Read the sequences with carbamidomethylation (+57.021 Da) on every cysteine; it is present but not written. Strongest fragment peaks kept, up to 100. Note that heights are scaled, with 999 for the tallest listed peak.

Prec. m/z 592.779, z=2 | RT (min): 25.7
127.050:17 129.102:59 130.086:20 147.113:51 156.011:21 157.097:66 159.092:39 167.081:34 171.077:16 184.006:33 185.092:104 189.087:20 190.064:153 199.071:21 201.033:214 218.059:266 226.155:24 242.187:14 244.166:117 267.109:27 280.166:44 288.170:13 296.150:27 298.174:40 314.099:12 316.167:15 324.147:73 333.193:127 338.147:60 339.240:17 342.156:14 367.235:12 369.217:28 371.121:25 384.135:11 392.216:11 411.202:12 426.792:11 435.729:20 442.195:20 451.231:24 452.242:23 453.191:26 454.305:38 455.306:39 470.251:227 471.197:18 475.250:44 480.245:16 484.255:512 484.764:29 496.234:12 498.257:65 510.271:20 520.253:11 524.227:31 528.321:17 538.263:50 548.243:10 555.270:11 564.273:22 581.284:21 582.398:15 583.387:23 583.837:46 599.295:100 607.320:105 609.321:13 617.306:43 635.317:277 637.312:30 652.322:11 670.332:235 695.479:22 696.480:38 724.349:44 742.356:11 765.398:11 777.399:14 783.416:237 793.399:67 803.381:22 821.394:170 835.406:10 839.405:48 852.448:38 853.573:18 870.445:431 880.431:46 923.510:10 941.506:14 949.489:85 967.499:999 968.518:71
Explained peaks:
967.499  y8
484.255  y8++
870.445  y7
635.317  int PSLAEH
218.059  b2
783.416  y6
670.332  y5
470.251  y3
190.064  a2
333.193  y2
185.092  int PS
599.295  y4
949.489  y8-H2O
324.147  int HW
157.097  int PS-CO
498.257  int PSLAE
338.147  int AEH
129.102  y1-H2O
147.113  y1
280.166  int PSL-H2O
475.250  y8-H2O++
298.174  int PSL
159.092  immonium W
852.448  y7-H2O
167.081  int PS-H2O
524.227  int AEHW
369.217  int PSLA
296.150  int HW-CO
267.109  int EH
453.191  int EHW
451.231  int LAEH
452.242  y3-H2O
564.273  y9++
581.284  y4-H2O
435.729  y7++
130.086  y1-NH3
316.167  y2-NH3
652.322  y5-H2O
555.270  y9-H2O++
392.216  y6++
765.398  y6-H2O
384.135  b4-H2O
Top hit: GCPSLAEHWK
Reliability: confident
Next best: none found
Modifications: only the fixed ones
Elemental formula: C52H77N15O15S
Matched intensity: 73%
Bond coverage: 9 of 9
From protein: Microsomal triglyceride transfer protein large subunit (Mttp, O08601)
Residues: 300-309
Protein's organism: Mus musculus

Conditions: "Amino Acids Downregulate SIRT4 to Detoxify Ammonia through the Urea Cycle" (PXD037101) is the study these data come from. Organism: Mus musculus. Protease used: trypsin. Spectra were recorded on Orbitrap Fusion Lumos using HCD fragmentation.